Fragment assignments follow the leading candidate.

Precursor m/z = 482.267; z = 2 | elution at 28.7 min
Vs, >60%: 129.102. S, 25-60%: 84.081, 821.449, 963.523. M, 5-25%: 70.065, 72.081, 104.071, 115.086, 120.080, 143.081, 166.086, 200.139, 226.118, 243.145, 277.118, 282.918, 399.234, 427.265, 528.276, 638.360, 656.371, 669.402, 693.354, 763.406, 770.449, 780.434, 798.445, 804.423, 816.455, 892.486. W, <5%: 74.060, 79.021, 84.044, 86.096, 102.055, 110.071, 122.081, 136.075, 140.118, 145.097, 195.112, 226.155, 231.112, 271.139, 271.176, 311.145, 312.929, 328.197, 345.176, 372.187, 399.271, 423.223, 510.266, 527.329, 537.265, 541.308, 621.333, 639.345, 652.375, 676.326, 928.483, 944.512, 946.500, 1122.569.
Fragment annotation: Imm-V at 72.081, Imm-E-H2O at 84.044, Imm-K-NH3 at 84.081, Imm-E at 102.055, a2 at 115.086, Imm-F at 120.080, b2 at 143.081, y1 at 166.086, AK internal at 200.139, NK internal at 243.145, GVN internal at 271.139, b3 at 271.176, y2-H2O at 277.118, b4 at 328.197, NKE internal at 372.187, KGVN internal at 399.234, a5 at 399.271, y3 at 423.223, b5 at 427.265, y4 at 537.265, b6 at 541.308, b7-NH3 at 652.375, b7 at 669.402, y6-NH3 at 676.326, y6 at 693.354, a8 at 770.449, b8-H2O at 780.434, b8 at 798.445, y7-NH3 at 804.423, y7 at 821.449, y8 at 892.486, p at 963.523
Candidate: AAKGVNKEF (prob. 99%)
Mods: none
Calculated monoisotopic mass: 962.5185 Da
Explained intensity: 61%
Bonds covered: 8 of 8
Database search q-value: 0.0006
Protein match: DnaJ homolog subfamily A member 3, mitochondrial (DNAJA3, Q96EY1)
Protein positions: 220-228
Organism: Homo sapiens

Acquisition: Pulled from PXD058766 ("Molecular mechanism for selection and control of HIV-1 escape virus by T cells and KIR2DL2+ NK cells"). The study's record names Homo sapiens and Human immunodeficiency virus 1. Sample conditions: strain: CD4.221-C*12:02; material: B lymphoblastoid cells; treatment: HIV-1 NL4-3 infection; genotype: virus wild type; time: 3 days post infection; extract: HLA class I peptides (W6/32 immunoprecipitation); fraction: odd fraction pool. The analysis was done without digesting the sample with a protease. Data acquired on Q Exactive HF.